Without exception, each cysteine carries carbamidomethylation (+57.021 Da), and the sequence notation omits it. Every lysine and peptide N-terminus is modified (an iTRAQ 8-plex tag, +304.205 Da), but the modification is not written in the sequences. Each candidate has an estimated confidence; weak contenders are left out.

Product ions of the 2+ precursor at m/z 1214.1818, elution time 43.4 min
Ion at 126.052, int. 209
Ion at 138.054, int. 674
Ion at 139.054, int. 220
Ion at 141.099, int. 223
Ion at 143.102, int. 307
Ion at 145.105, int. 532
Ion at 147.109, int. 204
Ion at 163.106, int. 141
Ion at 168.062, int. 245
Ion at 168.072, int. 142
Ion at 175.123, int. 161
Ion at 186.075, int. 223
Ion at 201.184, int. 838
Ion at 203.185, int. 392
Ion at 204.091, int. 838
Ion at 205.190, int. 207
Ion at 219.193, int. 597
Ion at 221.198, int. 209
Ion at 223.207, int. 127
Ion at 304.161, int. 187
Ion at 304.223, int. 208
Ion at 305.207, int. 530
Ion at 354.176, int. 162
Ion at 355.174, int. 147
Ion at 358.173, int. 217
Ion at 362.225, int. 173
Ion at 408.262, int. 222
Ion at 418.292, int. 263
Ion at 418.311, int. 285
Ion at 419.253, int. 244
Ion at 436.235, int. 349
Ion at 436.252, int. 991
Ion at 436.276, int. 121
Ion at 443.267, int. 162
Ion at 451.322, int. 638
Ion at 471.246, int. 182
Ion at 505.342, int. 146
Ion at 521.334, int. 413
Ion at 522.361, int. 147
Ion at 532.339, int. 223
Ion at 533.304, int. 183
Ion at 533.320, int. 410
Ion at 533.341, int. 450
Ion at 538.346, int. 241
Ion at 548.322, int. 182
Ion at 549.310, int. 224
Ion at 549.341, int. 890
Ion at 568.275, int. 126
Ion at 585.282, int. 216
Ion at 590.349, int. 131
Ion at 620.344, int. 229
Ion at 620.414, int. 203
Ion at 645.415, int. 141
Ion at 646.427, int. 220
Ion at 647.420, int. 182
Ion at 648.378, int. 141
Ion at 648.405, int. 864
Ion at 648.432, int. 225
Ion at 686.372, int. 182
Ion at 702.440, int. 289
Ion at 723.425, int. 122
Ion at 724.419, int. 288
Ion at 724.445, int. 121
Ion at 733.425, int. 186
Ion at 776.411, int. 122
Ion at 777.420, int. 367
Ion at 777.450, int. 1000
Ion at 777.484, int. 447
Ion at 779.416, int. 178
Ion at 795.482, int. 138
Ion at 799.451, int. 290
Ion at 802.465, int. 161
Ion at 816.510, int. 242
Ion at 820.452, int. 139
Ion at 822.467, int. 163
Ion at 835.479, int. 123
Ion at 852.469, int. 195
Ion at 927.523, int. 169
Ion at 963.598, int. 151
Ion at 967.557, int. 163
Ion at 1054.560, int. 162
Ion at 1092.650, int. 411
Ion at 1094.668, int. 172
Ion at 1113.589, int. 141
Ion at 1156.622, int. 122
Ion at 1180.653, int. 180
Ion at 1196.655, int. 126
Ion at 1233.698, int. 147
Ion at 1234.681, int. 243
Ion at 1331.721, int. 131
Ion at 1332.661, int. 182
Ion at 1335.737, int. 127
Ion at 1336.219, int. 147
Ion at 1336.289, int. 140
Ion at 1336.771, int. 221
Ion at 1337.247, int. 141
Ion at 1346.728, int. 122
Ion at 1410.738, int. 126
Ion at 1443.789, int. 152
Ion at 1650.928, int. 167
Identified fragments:
451.322,y1
538.346,y2
724.419,y3
852.469,y4
1180.653,y7
1650.928,y11
436.252,b1
549.341,b2
648.405,b3
777.450,b4
835.479,y4-NH3
408.262,a1
521.334,a2
620.414,a3
358.173,int(PPY)
305.207,cleaved tag
Assignment: MLVEPPYINTIQWSK (high)
Mods: only the fixed ones | Theoretical neutral mass: 2426.3493 Da | Precursor mass error: -0.1 ppm | Matched intensity: 27% | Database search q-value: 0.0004 | Neutral mass: 2426.349 Da | Residues whose order the peaks leave open: P5-I8, N9-I11

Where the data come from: Origin (species): Arachis hypogaea. Sample conditions: run type: fraction series; material: shell; extract: high-pH reversed-phase peptide fraction; itraq channels: mixed treatment conditions. The digestion used trypsin. Instrument | TripleTOF 5600.